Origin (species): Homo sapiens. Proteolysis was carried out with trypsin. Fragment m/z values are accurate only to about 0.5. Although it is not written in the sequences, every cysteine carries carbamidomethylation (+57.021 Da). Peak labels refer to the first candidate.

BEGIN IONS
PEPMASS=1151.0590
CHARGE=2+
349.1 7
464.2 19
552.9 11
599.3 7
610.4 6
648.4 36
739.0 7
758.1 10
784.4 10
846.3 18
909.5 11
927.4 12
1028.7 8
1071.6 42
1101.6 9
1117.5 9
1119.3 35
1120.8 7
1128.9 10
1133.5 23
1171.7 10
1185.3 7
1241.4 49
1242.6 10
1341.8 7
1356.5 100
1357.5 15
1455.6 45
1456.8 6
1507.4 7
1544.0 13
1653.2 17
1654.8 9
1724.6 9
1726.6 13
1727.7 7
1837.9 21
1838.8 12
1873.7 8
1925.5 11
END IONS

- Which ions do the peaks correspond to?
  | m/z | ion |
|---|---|
| 349.1 | y3 |
| 464.2 | y4 |
| 648.4 | y6 |
| 1071.6 | y9 |
| 1241.4 | y11 |
| 1356.5 | y12 |
| 1455.6 | y13 |
| 1726.6 | y16 |
| 1101.6 | y20^2+ |
| 846.3 | b8 |
| 1117.5 | b11 |
| 1724.6 | b16 |
| 1837.9 | b17 |
| 758.1 | b7-NH3 |
| 927.4 | b9-H2O |
| 1357.5 | y12 iso1 |
| 1456.8 | y13 iso1 |
| 1727.7 | y16 iso1 |
| 1838.8 | b17 iso1 |

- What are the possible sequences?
  1) VFQSLSLAVDGLM(+15.99)EM(+15.99)ALDSSR, probability 99%

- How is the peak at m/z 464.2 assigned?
  m/z 464.2 corresponds to y4, i.e. the last 4 residues (DSSR), charge 1+.

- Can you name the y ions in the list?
  y3, y4, y6, y9, y11, y12, y13, y16 and y20.

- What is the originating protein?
  Pericentrin (PCNT, O95613), residues 1259 to 1279.

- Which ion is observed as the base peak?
  Assignment for m/z 1356.5: y12, i.e. the last 12 residues (DGLMEMALDSSR), charge 1+.